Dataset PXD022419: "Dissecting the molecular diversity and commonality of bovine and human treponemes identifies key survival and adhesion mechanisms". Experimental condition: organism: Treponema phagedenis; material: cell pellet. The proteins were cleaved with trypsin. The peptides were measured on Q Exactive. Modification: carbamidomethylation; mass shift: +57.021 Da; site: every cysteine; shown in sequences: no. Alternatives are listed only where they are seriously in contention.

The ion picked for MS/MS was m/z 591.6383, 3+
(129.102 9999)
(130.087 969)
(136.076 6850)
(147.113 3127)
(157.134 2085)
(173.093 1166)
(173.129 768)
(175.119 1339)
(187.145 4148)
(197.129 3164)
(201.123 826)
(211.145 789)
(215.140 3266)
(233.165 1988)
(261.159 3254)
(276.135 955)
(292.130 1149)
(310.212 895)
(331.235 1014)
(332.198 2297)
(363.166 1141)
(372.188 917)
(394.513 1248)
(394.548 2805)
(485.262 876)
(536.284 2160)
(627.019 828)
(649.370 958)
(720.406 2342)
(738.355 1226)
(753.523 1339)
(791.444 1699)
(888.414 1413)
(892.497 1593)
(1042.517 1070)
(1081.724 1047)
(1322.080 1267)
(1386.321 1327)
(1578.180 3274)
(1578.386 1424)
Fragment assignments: 147.11 is y1; 261.16 is y2; 536.28 is y4; 649.37 is y5; 720.41 is y6; 791.44 is y7; 892.50 is y8; 363.17 is b3; 129.10 is y1-H2O; 130.09 is y1-NH3; 372.19 is y3-NH3; 332.20 is int AIF; 136.08 is Imm-Y
Sequence: QSFYQNITAAIFQNK
Match probability: 98%
Other candidates: nothing close
Formula: C81H121N21O24; Calculated monoisotopic mass: 1771.8893 Da; Bond coverage: 8 of 14; From protein: Fibronectin type III domain protein (FUT82_06470, A0A0B7GVV6); Location: 166-180; Order not shown by the fragments: Q1-F3, Y4-I7, F12-Q13